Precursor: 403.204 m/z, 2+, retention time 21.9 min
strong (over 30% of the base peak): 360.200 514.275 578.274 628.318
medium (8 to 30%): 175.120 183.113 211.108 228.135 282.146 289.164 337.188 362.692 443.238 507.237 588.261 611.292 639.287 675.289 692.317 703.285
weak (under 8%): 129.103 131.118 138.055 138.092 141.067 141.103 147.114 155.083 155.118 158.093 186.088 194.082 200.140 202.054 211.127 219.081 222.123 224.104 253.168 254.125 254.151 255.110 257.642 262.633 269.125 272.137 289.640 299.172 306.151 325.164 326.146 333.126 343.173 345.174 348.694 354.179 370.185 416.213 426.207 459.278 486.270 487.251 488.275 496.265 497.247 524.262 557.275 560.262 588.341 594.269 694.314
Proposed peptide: LNAM[+15.9949]ANR (99%)
Modifications: oxidation on M4 | Cleavages seen: 6 of 6 | Neutral mass: 804.393 Da | Order not fixed by the main ion series: none
Peaks accounted for:
y5-CH4SO	514.275
y5	578.274
y3	360.200
y6-CH4SO	628.318
b2	228.135
y6	692.317
y4-CH4SO	443.238
b2-NH3	211.108
y4	507.237
y1	175.120
y6-NH3	675.289
y2	289.164
b3-NH3	282.146
y2-NH3	272.137
y1-NH3	158.093
y5-CH4SO(2+)	257.642
y3-NH3	343.173
b3	299.172
a2	200.140
internal-NA	186.088
y5(2+)	289.640
internal-NAM[+15.9949]	333.126
internal-AM[+15.9949]	219.081

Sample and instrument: The sample was obtained from Homo sapiens. The peptides result from digestion with trypsin. For these spectra the fragmentation method was HCD.